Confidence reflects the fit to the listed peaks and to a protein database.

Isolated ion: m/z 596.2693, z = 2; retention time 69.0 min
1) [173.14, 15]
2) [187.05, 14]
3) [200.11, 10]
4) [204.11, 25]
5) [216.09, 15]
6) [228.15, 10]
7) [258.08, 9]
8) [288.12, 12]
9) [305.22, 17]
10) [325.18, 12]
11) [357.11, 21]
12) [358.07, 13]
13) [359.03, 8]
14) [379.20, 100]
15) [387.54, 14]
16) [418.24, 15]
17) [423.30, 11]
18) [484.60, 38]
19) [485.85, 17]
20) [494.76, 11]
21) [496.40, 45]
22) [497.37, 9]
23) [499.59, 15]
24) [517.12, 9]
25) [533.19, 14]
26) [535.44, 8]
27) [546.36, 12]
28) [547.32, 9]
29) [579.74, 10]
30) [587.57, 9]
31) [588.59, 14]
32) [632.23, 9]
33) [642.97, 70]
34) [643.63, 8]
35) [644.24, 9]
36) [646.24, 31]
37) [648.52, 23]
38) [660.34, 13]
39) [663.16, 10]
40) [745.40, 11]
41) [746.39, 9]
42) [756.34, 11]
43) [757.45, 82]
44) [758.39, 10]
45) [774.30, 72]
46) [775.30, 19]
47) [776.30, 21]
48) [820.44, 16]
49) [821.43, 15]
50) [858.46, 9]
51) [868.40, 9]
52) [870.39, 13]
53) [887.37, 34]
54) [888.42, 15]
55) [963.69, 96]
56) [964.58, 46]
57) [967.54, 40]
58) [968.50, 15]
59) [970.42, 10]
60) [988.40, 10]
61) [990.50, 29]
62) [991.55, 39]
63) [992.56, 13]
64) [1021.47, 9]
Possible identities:
1) AADC[Carbamidomethyl]DLQITNA, 99%
Mods: carbamidomethylation on C4 | Chemical formula: C47H78N14O20S | Calculated monoisotopic mass: 1190.5238 Da | Precursor error: +0.2 ppm | Explained intensity: 23% | From protein: E3 ubiquitin-protein ligase RBBP6 (RBBP6, Q7Z6E9) | Location: 41-51 | Taxon: Homo sapiens | Measured neutral mass: 1190.524 Da | Peptide ends: one end was not made by the enzyme
Peaks accounted for:
| m/z | ion |
|---|---|
| 204.11 | y2+ |
| 305.22 | y3+ |
| 418.24 | y4+ |
| 546.36 | y5+ |
| 258.08 | b3+ |
| 533.19 | b5+ |
| 646.24 | b6+ |
| 887.37 | b8+ |
| 988.40 | b9+ |
| 187.05 | y2-NH3+ |
| 288.12 | y3-NH3+ |
| 870.39 | b8-NH3+ |
| 970.42 | b9-H2O+ |
| 756.34 | b7-H2O+ or y7-H2O+ |
| 774.30 | b7+ or y7+ |
| 888.42 | b8+ isotope |

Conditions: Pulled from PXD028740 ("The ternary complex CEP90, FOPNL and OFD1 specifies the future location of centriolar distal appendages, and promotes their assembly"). Sample from Homo sapiens. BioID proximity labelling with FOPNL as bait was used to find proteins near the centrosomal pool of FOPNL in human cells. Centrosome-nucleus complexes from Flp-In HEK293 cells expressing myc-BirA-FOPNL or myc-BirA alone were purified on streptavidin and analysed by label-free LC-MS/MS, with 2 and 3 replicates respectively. Sample details: strain: HEK293 Flp-In T-REx; material: centrosome-nucleus complexes; extract: streptavidin pull-down (BioID). Digest: trypsin. Mass spectrometer: Orbitrap Fusion. Fragmentation method: CID. Fragments were measured at unit resolution, so match them within 0.5 m/z.